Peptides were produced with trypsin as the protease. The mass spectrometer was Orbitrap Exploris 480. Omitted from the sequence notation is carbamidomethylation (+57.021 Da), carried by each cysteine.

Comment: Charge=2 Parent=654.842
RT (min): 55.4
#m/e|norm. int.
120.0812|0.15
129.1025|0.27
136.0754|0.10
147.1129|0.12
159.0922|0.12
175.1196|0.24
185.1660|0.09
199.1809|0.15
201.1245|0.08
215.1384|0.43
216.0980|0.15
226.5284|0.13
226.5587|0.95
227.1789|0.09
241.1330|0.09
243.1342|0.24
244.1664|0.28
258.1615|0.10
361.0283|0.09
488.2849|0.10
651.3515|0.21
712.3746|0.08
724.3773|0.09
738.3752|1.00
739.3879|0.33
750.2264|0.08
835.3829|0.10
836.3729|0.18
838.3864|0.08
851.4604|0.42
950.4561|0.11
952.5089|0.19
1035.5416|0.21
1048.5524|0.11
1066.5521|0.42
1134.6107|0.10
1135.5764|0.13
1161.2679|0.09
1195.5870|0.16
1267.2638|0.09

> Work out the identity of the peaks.
136.0754 = imm(Y) | 175.1196 = y1 | 201.1245 = internal LS | 215.1384 = a2 | 216.0980 = internal NT | 243.1342 = b2 | 488.2849 = y4 | 651.3515 = y5 | 738.3752 = y6 | 851.4604 = y7 | 952.5089 = y8 | 1048.5524 = y9-H2O | 1066.5521 = y9 | 1195.5870 = y10

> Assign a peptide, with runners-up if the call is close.
LENTLSYALER - 99%

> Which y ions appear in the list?
y1, y4, y5, y6, y7, y8, y9 and y10.

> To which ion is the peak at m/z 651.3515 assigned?
The peak at m/z 651.3515 is y5: the last 5 residues (YALER), charge 1+.